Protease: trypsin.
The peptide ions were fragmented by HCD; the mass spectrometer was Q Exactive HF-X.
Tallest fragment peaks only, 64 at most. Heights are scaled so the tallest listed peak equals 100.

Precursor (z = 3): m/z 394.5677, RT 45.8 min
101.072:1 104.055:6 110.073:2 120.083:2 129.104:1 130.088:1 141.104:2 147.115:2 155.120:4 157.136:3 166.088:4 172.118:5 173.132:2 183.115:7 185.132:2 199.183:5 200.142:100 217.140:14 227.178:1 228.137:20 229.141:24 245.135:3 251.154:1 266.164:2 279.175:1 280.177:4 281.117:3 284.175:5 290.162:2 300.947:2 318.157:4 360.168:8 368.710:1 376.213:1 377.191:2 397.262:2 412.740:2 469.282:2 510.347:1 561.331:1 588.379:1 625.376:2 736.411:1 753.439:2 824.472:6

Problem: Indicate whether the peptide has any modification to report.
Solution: No modifications to list.

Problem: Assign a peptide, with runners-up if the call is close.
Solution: MIIAQDLIHK
Estimated confidence: 99%

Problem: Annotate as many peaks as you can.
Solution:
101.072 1 imm(Q)
104.055 6 imm(M)
110.073 2 imm(H)
120.083 2 unassigned
129.104 1 y1-H2O
130.088 1 y1-NH3
141.104 2 unassigned
147.115 2 y1
155.120 4 unassigned
157.136 3 unassigned
166.088 4 unassigned
172.118 5 unassigned
173.132 2 unassigned
183.115 7 unassigned
185.132 2 unassigned
199.183 5 unassigned
200.142 100 unassigned
217.140 14 a2
227.178 1 unassigned
228.137 20 unassigned
229.141 24 unassigned
245.135 3 b2
251.154 1 unassigned
266.164 2 y2-H2O
279.175 1 unassigned
280.177 4 unassigned
281.117 3 unassigned
284.175 5 y2
290.162 2 unassigned
300.947 2 unassigned
318.157 4 unassigned
360.168 8 unassigned
368.710 1 y6-NH3++
376.213 1 unassigned
377.191 2 unassigned
397.262 2 y3
412.740 2 y7++
469.282 2 y8++
510.347 1 y4
561.331 1 unassigned
588.379 1 unassigned
625.376 2 y5
736.411 1 y6-NH3
753.439 2 y6
824.472 6 y7

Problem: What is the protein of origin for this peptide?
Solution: GTP cyclohydrolase 1 type 2 homolog (C122C_1196, A0A9Q3SVF8, Leuconostoc gasicomitatum), residues 1 to 10.

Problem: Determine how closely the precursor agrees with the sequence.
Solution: The deviation from the calculated m/z of 394.5619 is +14.7 ppm.

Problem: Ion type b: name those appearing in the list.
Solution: b2.